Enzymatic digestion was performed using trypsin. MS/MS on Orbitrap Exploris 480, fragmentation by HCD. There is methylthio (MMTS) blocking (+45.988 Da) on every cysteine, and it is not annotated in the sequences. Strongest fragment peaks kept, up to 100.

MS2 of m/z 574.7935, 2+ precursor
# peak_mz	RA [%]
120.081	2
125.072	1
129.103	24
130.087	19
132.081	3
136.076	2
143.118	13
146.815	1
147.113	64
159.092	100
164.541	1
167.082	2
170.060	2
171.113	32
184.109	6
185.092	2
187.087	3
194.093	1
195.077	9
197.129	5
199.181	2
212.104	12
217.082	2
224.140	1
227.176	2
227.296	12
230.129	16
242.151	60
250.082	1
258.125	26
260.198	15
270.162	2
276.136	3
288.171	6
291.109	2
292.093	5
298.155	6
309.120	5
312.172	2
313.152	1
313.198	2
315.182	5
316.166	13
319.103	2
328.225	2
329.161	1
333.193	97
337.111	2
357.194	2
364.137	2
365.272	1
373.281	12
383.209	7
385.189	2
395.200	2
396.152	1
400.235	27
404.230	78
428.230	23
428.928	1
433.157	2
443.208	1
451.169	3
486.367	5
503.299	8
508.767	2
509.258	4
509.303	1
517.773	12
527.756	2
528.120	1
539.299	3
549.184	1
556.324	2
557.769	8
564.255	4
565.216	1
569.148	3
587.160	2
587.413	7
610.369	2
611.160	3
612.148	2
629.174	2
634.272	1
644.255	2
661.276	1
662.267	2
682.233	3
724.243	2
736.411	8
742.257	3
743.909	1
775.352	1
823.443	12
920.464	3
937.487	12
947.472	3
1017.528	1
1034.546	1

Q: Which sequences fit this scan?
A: NPNSCTILIK - confident, 99%

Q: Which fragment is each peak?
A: [(129.103, "y1-H2O"), (130.087, "y1-NH3"), (147.113, "y1"), (184.109, "a2"), (194.093, "b2-H2O"), (195.077, "b2-NH3"), (212.104, "b2"), (260.198, "y2"), (298.155, "a3"), (309.120, "b3-NH3"), (328.225, "int(TIL)"), (364.137, "int(CTI)"), (373.281, "y3"), (396.152, "b4-NH3"), (451.169, "int(SCTI)"), (486.367, "y4"), (508.767, "y9-H2O++"), (509.258, "y9-NH3++"), (517.773, "y9++"), (549.184, "int(PNSCT)"), (587.413, "y5"), (662.267, "int(PNSCTI)"), (736.411, "y6"), (823.443, "y7"), (920.464, "y8-NH3"), (937.487, "y8"), (1034.546, "y9")]

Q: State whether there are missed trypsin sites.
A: None.

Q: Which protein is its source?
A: T-complex protein 1 subunit zeta 2 (CCT6B, Q8L7N0), residues 370 to 379 (shared; other genes: 2).